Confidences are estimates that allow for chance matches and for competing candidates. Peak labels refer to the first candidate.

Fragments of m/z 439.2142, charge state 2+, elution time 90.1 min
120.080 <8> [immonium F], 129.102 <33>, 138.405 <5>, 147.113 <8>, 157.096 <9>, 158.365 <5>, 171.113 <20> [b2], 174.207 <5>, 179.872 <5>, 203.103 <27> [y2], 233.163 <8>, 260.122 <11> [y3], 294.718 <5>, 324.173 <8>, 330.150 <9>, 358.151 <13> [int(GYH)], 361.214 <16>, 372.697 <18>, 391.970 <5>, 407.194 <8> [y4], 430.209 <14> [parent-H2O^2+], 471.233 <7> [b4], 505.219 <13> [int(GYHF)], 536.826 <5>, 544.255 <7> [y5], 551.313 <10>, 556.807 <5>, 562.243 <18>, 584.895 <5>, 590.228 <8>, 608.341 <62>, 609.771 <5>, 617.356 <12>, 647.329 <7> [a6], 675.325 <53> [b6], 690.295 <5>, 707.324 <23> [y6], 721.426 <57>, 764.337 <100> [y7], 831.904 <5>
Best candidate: LGYHFGPS
Match probability: 0.99
Molecular formula: C42H56N10O11; Error: +1.0 ppm; Explained intensity: 48%; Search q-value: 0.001; Protein: Protein MRH1 (MRH1, Q12117); Residues: 268-275

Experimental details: Species sampled: Saccharomyces cerevisiae. The sample: material: mitochondria (mitoplasts); genotype: wild type; extract: anti-succinyllysine enrichment. Peptides were produced with trypsin as the protease. Instrument = LTQ Orbitrap Elite; fragmentation = HCD.